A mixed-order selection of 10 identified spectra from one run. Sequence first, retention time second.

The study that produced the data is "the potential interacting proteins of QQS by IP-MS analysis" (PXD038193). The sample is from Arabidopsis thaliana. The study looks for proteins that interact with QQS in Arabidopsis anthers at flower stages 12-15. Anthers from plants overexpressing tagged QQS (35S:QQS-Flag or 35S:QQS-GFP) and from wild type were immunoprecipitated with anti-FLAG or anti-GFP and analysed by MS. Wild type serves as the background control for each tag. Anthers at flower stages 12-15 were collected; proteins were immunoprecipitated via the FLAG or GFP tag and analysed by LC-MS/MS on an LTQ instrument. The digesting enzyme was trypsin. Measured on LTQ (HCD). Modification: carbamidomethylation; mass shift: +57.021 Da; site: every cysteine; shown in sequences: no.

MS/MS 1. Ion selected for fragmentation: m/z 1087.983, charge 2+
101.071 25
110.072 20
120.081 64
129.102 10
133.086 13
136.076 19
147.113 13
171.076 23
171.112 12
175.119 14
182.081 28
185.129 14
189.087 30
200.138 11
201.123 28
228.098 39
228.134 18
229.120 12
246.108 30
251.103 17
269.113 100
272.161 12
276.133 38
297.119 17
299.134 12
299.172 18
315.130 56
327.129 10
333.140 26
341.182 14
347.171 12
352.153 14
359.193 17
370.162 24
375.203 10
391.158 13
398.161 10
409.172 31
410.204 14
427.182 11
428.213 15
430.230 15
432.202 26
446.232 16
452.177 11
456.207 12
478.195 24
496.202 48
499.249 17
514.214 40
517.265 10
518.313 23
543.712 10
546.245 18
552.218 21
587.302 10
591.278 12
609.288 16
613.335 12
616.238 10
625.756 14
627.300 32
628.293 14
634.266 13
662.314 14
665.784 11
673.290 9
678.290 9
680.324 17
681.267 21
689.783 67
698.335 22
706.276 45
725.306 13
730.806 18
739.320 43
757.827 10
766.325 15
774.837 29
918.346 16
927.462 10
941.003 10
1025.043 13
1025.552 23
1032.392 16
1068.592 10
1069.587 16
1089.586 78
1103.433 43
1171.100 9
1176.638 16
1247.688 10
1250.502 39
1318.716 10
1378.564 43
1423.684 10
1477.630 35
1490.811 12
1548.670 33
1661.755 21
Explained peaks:
182.081	y1 +Y
269.113	y2 +S
370.162	y3 +T
427.182	y4 +G
514.214	y5 +S
627.300	y6 +L
698.335	y7 +A
432.202	b3 +FFH
546.245	b4 +N
706.276	b5 +C
1032.392	b8 +PDN
1103.433	b9 +A
552.218	b9(2+)
1250.502	b10 +F
625.756	b10(2+)
1378.564	b11 +Q
689.783	b11(2+)
1477.630	b12 +V
739.320	b12(2+)
1548.670	b13 +A
774.837	b13(2+)
1661.755	b14 +L
251.103	y2-H2O
352.153	y3-H2O
409.172	y4-H2O
496.202	y5-H2O
609.288	y6-H2O
680.324	y7-H2O
543.712	b9-NH3(2+)
681.267	b11-NH3(2+)
730.806	b12-NH3(2+)
766.325	b13-NH3(2+)
171.076	internal TS-H2O
171.112	internal VA
185.129	internal AL
189.087	internal TS
200.138	internal QV-CO
201.123	internal LS
228.098	internal SGT-H2O
228.134	internal QV
246.108	internal SGT
272.161	internal ALS
276.133	internal FQ
299.172	internal QVA
327.129	internal PDN
333.140	internal SGTS
347.171	internal AFQ
359.193	internal LSGT
375.203	internal FQV
673.290	internal PDNAFQ
101.071	imm Q
110.072	imm H
120.081	imm F
136.076	imm Y
Sequences that fit:
1. FFHNCPDNAFQVALSGTSY	99%
Eluted at 49.8 min

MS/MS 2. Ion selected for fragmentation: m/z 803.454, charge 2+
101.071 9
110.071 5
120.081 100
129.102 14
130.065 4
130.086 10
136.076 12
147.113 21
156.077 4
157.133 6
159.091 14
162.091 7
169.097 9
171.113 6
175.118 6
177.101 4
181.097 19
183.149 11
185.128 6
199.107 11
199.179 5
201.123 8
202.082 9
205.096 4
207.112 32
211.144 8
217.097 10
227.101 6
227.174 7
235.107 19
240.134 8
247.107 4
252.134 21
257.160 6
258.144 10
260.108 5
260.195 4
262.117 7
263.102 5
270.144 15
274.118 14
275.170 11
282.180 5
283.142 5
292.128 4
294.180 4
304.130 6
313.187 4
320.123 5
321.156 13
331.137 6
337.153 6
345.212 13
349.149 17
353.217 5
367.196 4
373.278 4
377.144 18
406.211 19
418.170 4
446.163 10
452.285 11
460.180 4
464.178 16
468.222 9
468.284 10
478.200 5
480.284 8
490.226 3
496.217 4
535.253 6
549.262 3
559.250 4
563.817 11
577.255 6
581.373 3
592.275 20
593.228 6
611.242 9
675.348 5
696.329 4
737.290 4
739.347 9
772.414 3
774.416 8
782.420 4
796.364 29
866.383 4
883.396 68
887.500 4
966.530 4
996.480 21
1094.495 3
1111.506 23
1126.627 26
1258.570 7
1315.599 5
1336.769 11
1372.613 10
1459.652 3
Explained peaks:
147.113	y1 +K
345.212	y3 +PT
675.348	y6 +ACV
774.416	y7 +V
887.500	y8 +I
1126.627	y11 +PAA
563.817	y11(2+)
1336.769	y13 +PL
199.107	b2 +PT
270.144	b3 +A
367.196	b4 +P
480.284	b5 +L
129.102	y1-H2O
130.086	y1-NH3
181.097	b2-H2O
252.134	b3-H2O
171.113	a2
452.285	a5
Sequences that fit:
1. PTAPLPAAIVACVPTK	99%
Eluted at 48.3 min

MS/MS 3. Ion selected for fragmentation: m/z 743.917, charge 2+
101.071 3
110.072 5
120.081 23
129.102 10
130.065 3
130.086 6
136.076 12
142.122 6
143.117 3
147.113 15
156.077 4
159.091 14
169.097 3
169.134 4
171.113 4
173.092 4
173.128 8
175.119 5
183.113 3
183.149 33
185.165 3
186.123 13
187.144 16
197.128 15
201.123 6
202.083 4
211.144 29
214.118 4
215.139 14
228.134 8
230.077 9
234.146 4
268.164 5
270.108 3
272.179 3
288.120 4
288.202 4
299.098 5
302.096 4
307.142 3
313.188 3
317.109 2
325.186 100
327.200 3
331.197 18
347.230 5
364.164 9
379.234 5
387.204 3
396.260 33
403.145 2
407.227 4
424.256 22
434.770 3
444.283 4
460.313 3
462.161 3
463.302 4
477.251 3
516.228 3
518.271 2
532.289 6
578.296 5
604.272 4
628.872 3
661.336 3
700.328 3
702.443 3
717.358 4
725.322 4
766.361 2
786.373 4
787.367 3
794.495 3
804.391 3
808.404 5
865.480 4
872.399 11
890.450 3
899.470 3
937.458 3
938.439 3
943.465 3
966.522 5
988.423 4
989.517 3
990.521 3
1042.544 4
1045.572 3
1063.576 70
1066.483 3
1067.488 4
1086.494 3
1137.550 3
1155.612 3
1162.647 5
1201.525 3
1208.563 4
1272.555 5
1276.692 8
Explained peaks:
147.113	y1 +K
347.230	y3 +SI
460.313	y4 +L
865.480	y8
966.522	y9 +T
1063.576	y10 +P
532.289	y10(2+)
1162.647	y11 +V
1276.692	y12 +N
211.144	b2 +PL
325.186	b3 +N
424.256	b4 +V
129.102	y1-H2O
130.086	y1-NH3
1045.572	y10-H2O
407.227	b4-NH3
183.149	a2
396.260	a4
169.134	internal VP-CO
173.128	internal LS-CO
183.113	internal LS-H2O
186.123	internal NV-CO
197.128	internal VP
201.123	internal LS
214.118	internal NV
228.134	internal LN
327.200	internal LNV
604.272	internal PTSGNF
120.081	imm F
Sequences that fit:
1. PLNVPTSGNFLSIK	99%
Eluted at 47.3 min

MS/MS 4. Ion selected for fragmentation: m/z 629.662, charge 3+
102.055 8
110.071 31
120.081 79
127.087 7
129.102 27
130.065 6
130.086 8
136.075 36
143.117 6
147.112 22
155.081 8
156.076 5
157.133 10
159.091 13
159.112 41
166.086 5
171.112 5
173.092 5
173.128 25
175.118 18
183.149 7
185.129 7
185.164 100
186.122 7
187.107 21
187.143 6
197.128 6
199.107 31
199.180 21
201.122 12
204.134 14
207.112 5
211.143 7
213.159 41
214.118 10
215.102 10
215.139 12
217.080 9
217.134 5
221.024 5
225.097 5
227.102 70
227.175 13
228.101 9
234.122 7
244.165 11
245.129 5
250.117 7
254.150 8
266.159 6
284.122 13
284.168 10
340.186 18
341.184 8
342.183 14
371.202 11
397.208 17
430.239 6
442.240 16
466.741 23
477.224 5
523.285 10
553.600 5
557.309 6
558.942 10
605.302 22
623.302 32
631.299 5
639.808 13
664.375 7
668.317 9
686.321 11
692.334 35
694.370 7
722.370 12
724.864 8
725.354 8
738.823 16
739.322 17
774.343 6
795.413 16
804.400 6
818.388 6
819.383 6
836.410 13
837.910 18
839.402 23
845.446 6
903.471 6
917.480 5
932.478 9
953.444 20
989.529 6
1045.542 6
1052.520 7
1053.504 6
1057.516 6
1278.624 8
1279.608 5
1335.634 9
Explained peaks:
147.112	y1 +K
284.168	y2 +H
371.202	y3 +S
442.240	y4 +A
605.302	y5 +Y
692.334	y6 +S
839.402	y7 +F
953.444	y8 +N
477.224	y8(2+)
1052.520	y9 +V
1278.624	y11 +PE
639.808	y11(2+)
1335.634	y12 +G
668.317	y12(2+)
724.864	y13(2+) +L
837.910	y15(2+) +PE
558.942	y15(3+)
213.159	b2 +IV
129.102	y1-H2O
130.086	y1-NH3
266.159	y2-H2O
631.299	y11-NH3(2+)
185.164	a2
284.122	internal GPE
340.186	internal PEL
397.208	internal PELG
623.302	internal PELGPE
102.055	imm E
110.071	imm H
120.081	imm F
136.075	imm Y
Sequences that fit:
1. IVPELGPEVNFSYASHK	99%
Eluted at 42.5 min

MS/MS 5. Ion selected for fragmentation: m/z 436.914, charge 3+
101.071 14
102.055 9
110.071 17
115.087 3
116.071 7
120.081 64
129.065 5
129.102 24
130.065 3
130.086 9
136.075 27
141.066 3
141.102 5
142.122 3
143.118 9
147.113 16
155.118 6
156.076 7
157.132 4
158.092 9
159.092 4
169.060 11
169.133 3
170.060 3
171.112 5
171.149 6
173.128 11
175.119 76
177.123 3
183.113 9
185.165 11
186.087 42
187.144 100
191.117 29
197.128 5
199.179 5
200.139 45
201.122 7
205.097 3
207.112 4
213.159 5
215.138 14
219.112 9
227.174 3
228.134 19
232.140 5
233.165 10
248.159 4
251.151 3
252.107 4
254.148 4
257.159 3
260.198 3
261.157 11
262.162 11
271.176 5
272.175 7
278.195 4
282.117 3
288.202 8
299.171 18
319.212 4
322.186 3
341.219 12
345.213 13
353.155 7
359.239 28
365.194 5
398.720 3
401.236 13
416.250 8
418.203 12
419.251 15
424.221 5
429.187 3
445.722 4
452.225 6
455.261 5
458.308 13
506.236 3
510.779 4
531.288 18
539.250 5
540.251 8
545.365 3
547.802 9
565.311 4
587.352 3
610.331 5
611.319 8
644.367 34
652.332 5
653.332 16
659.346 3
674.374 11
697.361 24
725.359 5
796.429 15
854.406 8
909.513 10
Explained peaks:
147.113	y1 +K
248.159	y2 +T
345.213	y3 +P
416.250	y4 +A
610.331	y6 +GH
697.361	y7 +S
796.429	y8 +V
398.720	y8(2+)
909.513	y9 +L
455.261	y9(2+)
547.802	y11(2+) +GQ
215.138	b2 +TL
531.288	b11(2+)
129.102	y1-H2O
130.086	y1-NH3
116.071	y2-NH3(2+)
510.779	y10-NH3(2+)
197.128	b2-H2O
254.148	b3-H2O
187.144	a2
282.117	internal SGH
299.171	internal LGQ
341.219	internal QLV
353.155	internal SGHA
101.071	imm Q
110.071	imm H
Sequences that fit:
1. TLGQLVSGHAPTK	99%
Eluted at 21.2 min

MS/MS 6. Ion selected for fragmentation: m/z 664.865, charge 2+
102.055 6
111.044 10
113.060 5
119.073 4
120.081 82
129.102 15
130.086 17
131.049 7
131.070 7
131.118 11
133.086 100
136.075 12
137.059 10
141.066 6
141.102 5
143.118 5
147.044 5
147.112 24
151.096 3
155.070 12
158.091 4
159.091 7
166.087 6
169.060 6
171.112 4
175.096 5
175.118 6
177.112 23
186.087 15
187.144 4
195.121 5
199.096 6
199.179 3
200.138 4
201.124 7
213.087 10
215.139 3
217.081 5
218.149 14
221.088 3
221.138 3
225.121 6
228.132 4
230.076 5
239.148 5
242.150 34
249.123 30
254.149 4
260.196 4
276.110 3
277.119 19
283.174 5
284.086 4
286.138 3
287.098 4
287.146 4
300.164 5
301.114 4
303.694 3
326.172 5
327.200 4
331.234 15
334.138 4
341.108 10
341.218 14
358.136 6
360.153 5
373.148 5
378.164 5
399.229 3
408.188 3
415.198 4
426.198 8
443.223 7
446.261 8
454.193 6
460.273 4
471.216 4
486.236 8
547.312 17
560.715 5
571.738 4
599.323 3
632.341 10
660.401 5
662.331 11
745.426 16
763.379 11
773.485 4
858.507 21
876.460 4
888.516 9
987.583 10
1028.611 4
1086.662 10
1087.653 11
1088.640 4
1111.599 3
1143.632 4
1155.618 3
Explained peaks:
147.112	y1 +K
260.196	y2 +I
331.234	y3 +A
446.261	y4 +D
632.341	y5 +W
745.426	y6 +L
858.507	y7 +I
1028.611	y9 +GL
1143.632	y10 +D
186.087	b2 +AN
301.114	b3 +D
358.136	b4 +G
471.216	b5 +L
129.102	y1-H2O
130.086	y1-NH3
169.060	b2-NH3
284.086	b3-NH3
341.108	b4-NH3
454.193	b5-NH3
158.091	a2
443.223	a5
286.138	internal DGL
287.098	internal NDG
373.148	internal WDA
415.198	internal LWD
486.236	internal LWDA
159.091	imm W
Sequences that fit:
1. ANDGLILWDAIK	99%
Eluted at 51.4 min

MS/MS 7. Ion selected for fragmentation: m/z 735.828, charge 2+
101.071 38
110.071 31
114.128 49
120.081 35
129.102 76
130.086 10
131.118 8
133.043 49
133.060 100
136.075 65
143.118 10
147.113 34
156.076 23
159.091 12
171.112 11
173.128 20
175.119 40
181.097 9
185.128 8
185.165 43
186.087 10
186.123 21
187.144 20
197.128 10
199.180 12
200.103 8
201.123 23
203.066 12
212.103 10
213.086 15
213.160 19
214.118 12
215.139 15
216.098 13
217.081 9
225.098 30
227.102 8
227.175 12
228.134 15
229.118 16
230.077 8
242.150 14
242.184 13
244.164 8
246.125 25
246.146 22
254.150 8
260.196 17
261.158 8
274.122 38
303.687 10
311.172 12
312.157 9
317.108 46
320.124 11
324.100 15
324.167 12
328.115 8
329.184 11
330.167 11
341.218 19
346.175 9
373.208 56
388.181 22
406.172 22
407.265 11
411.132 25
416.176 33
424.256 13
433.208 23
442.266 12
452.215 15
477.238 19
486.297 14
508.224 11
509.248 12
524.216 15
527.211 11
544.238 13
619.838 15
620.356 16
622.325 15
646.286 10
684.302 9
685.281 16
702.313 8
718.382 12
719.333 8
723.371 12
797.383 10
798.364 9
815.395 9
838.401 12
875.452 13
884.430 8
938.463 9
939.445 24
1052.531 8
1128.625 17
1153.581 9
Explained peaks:
133.060	y1 +N
246.146	y2 +I
406.172	y3 +C
203.066	b2 +SD
317.108	b3 +N
416.176	b4 +V
544.238	b5 +Q
702.313	b7 +GT
815.395	b8 +L
228.134	y2-H2O
229.118	y2-NH3
527.211	b5-NH3
684.302	b7-H2O
685.281	b7-NH3
797.383	b8-H2O
798.364	b8-NH3
388.181	a4
411.132	internal SYC
524.216	internal LSYC
101.071	imm Q
133.043	imm C(cam)
136.075	imm Y
Sequences that fit:
1. SDNVQGTLSYCIN	99%
Eluted at 31.6 min

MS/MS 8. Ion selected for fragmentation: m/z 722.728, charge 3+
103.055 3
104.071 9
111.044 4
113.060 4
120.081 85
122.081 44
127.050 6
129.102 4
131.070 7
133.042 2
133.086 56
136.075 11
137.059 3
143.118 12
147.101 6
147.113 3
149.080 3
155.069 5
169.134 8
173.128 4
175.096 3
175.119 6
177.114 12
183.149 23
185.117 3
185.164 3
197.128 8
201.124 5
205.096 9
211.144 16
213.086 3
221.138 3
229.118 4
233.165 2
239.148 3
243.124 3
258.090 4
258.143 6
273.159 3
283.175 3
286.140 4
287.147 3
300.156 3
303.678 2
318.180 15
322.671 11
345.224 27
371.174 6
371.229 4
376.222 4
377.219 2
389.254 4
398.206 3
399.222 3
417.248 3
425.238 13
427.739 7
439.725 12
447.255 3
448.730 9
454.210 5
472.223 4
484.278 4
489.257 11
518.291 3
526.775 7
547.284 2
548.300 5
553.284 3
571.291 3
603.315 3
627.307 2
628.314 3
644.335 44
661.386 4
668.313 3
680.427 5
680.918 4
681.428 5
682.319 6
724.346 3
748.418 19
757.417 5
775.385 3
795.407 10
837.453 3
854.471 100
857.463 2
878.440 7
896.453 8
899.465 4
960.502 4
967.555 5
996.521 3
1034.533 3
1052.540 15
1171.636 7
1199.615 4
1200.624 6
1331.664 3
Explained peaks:
175.119	y1 +R
345.224	y3 +GL
547.284	y5 +SD
644.335	y6 +P
322.671	y6(2+)
757.417	y7 +L
854.471	y8 +P
427.739	y8(2+)
967.555	y9 +L
484.278	y9(2+)
1171.636	y11 +GF
197.128	b2 +PV
425.238	b4 +LD
682.319	b6 +PC
795.407	b7 +L
896.453	b8 +T
1052.540	b10 +VG
1199.615	b11 +F
627.307	y6-NH3
837.453	y8-NH3
878.440	b8-H2O
1034.533	b10-H2O
169.134	a2
173.128	internal TV-CO
183.149	internal LP-CO
201.124	internal TV
205.096	internal GF
211.144	internal LP
213.086	internal DP
229.118	internal LD
258.090	internal PC
258.143	internal TVG
286.140	internal DGL
318.180	internal GFL
371.174	internal PCL
371.229	internal LTVG
417.248	internal VGFL
472.223	internal PCLT
571.291	internal PCLTV
628.314	internal PCLTVG
120.081	imm F
133.042	imm C(cam)
1200.624	b11 iso1
Sequences that fit:
1. PVLDPCLTVGFLPLPSDGLR	99%
Eluted at 55.0 min

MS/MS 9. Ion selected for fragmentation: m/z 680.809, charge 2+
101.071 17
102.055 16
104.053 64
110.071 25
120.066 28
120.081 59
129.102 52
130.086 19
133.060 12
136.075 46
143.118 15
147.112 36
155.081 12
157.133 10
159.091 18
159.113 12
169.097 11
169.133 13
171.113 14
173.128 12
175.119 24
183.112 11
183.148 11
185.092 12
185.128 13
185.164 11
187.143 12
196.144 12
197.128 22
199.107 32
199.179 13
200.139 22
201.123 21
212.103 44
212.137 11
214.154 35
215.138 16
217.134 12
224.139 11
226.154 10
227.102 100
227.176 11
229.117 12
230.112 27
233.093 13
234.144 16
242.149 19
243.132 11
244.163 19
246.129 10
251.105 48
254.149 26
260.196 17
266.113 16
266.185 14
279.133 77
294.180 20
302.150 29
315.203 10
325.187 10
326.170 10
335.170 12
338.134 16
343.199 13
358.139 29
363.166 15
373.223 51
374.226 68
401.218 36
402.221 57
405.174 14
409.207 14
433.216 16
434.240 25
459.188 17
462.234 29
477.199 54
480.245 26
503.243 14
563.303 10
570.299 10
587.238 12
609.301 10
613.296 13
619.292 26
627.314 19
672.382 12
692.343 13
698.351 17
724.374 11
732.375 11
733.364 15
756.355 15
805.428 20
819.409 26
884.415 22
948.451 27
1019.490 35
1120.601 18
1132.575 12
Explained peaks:
120.066	y1 +T
251.105	y2 +M
477.199	y4 +PE
480.245	b5
627.314	b6 +F
756.355	b7 +E
884.415	b8 +Q
233.093	y2-H2O
459.188	y4-H2O
266.113	b3-H2O
363.166	b4-H2O
462.234	b5-H2O
609.301	b6-H2O
102.055	a1
294.180	internal PPV
405.174	internal FEQ
698.351	internal PPVFEQ
101.071	imm Q
104.053	imm M
120.081	imm F
Sequences that fit:
1. EGPPVFEQPEMT	99%
Eluted at 36.6 min

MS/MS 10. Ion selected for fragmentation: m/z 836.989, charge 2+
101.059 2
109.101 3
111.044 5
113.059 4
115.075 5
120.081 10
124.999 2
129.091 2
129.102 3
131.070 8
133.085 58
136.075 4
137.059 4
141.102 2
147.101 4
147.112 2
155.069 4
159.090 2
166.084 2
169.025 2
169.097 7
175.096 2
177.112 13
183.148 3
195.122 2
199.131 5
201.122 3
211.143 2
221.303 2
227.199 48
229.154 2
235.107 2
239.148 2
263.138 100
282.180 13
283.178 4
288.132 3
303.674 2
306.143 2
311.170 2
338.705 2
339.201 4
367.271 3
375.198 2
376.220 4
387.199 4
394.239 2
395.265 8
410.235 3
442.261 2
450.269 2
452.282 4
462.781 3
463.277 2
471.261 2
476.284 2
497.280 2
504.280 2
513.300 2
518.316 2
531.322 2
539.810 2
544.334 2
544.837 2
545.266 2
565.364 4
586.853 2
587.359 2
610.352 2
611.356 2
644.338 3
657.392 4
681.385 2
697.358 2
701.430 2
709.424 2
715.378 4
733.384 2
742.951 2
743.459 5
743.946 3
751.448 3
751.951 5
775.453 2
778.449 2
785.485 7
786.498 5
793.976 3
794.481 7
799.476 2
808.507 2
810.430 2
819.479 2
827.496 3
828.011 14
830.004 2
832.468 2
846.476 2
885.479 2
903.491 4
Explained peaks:
166.084	y1 +F
263.138	y2 +P
376.220	y3 +L
657.392	y6 +PAL
827.496	y8 +GI
306.143	b3 +AFS
504.280	b5 +VV
733.384	b8 +ASA
846.476	b9 +L
903.491	b10 +G
288.132	b3-H2O
387.199	b4-H2O
644.338	b7-H2O
715.378	b8-H2O
885.479	b10-H2O
476.284	a5
282.180	internal IPA
339.201	internal GIPA
395.265	internal IPAL
120.081	imm F
Sequences that fit:
1. AFSVVASALGIPALLPF	99%
Eluted at 56.7 min